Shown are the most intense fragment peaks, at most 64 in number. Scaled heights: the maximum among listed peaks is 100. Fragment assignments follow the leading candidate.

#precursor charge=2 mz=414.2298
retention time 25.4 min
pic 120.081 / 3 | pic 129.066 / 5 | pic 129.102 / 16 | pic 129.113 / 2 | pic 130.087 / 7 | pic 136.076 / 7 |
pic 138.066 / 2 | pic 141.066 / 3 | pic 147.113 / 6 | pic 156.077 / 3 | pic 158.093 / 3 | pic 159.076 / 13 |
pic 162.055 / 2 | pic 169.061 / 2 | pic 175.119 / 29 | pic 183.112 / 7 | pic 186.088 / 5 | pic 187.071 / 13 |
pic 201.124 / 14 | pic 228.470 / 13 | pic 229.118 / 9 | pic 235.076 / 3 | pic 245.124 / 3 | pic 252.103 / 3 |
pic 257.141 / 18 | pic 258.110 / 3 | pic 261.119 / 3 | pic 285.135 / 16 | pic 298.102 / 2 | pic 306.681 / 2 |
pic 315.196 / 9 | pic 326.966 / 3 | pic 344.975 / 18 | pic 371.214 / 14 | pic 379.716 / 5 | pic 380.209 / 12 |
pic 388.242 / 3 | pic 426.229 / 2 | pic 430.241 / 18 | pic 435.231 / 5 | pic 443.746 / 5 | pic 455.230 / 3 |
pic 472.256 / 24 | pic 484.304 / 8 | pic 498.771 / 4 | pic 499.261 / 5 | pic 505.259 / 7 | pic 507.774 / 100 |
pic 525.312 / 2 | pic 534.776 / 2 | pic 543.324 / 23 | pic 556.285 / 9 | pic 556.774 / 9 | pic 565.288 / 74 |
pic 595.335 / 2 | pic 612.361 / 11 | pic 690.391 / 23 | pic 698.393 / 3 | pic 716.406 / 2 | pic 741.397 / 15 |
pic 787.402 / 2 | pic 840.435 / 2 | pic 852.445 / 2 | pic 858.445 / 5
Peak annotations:
| m/z | ion |
|---|---|
| 175.119 | y1 +R |
| 430.241 | y4 +PAS |
| 543.324 | y5 +L |
| 690.391 | y6 +F |
| 285.135 | b2 +HF |
| 158.093 | y1-NH3 |
| 245.124 | y2-NH3 |
| 525.312 | y5-H2O |
| 380.209 | b3-H2O |
| 257.141 | a2 |
| 120.081 | imm F |
| 129.113 | imm R |
Rank 1: HFLPASR
Confidence: 0.95
Other possibilities: n/a
Chemical formula: C38H58N12O9 | Monoisotopic mass: 826.4450 Da | Matched intensity: 23% | Cleavages seen: 4 of 6 | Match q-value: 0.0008 | From protein: Kinesin-like protein KIF22 (KIF22, Q14807) | Stretches of unproven order: P4-S6

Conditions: The sample material stems from Homo sapiens. Recorded for this sample: strain: HEK-293T; material: nuclear extract; extract: mNeonGreen-Trap immunoprecipitation. The digesting enzyme was trypsin. Instrument: Orbitrap Exploris 480 (fragmentation by HCD).